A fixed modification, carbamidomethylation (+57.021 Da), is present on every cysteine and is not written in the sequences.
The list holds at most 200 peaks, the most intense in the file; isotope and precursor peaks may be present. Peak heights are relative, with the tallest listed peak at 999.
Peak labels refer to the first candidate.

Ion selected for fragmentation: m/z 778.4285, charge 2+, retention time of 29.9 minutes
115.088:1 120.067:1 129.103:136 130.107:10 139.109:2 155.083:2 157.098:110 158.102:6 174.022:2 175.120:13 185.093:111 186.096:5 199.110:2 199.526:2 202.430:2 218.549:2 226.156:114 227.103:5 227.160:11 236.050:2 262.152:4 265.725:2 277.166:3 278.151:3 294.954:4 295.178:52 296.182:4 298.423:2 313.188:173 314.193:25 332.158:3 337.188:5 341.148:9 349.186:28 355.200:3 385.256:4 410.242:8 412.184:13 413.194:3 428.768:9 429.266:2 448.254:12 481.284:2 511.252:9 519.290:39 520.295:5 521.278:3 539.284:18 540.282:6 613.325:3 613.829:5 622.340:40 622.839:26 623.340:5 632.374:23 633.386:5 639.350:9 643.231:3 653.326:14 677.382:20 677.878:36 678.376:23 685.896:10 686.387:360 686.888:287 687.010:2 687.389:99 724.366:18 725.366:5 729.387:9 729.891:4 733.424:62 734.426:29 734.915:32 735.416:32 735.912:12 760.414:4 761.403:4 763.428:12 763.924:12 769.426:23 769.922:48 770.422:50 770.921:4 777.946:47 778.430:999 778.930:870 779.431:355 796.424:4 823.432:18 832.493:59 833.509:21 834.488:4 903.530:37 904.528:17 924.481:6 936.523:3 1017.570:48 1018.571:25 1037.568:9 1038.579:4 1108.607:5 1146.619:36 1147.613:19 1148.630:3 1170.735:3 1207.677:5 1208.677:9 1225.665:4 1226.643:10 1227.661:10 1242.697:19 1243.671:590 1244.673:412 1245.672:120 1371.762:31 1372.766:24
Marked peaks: y1 +R 175.120 | y2 +S 262.152 | y3 +S 349.186 | y4 +V 448.254 | y5 +A 519.290 | y6 +I 632.374 | y7 +T 733.424 | y8 +V 832.493 | y9 +A 903.530 | y10 +N 1017.570 | y11 +Q(deam) 1146.619 | y12 +P 1243.671 | y12(2+) 622.340 | y13 +K 1371.762 | y13(2+) 686.387 | y14(2+) +P 734.915 | b2 +SP 185.093 | b3 +K 313.188 | b4 +P 410.242 | b5 +Q(deam) 539.284 | b6 +N 653.326 | b7 +A 724.366 | b8 +V 823.432 | b9 +T 924.481 | b10 +I 1037.568 | b11 +A 1108.607 | b12 +V 1207.677 | y3-NH3 332.158 | y12-H2O 1225.665 | y12-NH3 1226.643 | y12-NH3(2+) 613.829 | y13-H2O(2+) 677.382 | y13-NH3(2+) 677.878 | b3-H2O 295.178 | b5-H2O 521.278 | a2 157.098 | prec-H2O(2+) 769.426 | prec-NH3(2+) 769.922 | prec(2+) 778.430 | int(PQ(deam)-CO) 199.110 | int(PK) 226.156 | int(PQ(deam)) 227.103 | int(PQ(deam)N) 341.148 | int(KPQ(deam)) 355.200 | int(PQ(deam)NA) 412.184 | int(PQ(deam)NAV) 511.252 | a2 13C 158.102 | b2 13C 186.096 | int(PK) 13C 227.160 | b3-H2O 13C 296.182 | b3 13C 314.193 | y5 13C 520.295 | b5 13C 540.282 | y12(2+) 13C 622.839 | y12(2+) 13C2 623.340 | y13-NH3(2+) 13C 678.376 | y13(2+) 13C 686.888 | y13(2+) 13C2 687.389 | b7 13C 725.366 | y7 13C 734.426 | y14(2+) 13C 735.416 | y14(2+) 13C2 735.912 | prec-NH3(2+) 13C 770.422 | prec-NH3(2+) 13C2 770.921 | prec(2+) 13C 778.930 | prec(2+) 13C2 779.431 | y9 13C 904.528 | y10 13C 1018.571 | b10 13C 1038.579 | y11 13C 1147.613 | y12 13C 1244.673 | y12 13C2 1245.672 | y13 13C 1372.766
Best match: SPKPQ(deam)NAVTIAVSSR (confidence 99%)
Mods: deamidation on Q5
Chemical formula: C66H114N20O23
Theoretical neutral mass: 1554.8366 Da
Precursor mass error: +3.8 ppm
Share of listed intensity explained: 93%
Cleavages seen: 14 of 14
Protein: Cytosolic 5'-nucleotidase 1A (NT5C1A, Q9BXI3)
Position in protein: 45-59
Species: Homo sapiens
Neutral mass: 1554.842 Da
Order not fixed by the main ion series: none

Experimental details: Source species: Homo sapiens. Proteins were subjected to digestion with trypsin. The experiment used HCD for fragmentation.